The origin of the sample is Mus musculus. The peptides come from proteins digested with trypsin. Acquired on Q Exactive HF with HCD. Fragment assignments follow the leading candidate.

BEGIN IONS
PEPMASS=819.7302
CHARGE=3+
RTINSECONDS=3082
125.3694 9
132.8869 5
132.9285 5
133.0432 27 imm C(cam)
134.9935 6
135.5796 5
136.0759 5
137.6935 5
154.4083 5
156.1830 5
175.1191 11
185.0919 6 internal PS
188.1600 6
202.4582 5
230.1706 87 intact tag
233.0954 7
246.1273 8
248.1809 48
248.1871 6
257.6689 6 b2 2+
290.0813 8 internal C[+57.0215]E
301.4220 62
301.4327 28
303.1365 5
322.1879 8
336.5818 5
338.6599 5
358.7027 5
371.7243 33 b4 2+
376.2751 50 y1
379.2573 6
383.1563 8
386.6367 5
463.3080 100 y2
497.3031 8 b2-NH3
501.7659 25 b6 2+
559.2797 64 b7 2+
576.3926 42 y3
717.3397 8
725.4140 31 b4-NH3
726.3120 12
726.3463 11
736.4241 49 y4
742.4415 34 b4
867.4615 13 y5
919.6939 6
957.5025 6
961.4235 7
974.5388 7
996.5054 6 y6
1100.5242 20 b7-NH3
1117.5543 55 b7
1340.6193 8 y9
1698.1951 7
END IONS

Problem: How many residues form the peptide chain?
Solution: Length: 16 residues.

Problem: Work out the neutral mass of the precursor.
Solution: 2456.169 Da, i.e. (m/z − 1.00728) × 3.

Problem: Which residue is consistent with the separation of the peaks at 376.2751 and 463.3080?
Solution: The gap comes to 87.0329. The residue that fits is serine (S), residue mass 87.0320.

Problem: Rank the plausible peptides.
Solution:
- [+229.1629]-QRLDMEDPSC[+57.0215]EMC[+57.0215]LSK[+229.1629] 99%

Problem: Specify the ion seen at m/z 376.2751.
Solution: Ion y1 is the peak at m/z 376.2751: the last residue (K), charge 1+.

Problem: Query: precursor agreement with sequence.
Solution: Theoretical m/z 819.7264; mass error +4.6 ppm.

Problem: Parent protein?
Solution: Activin receptor type-1B (Acvr1b, Q61271), residues 160 to 175.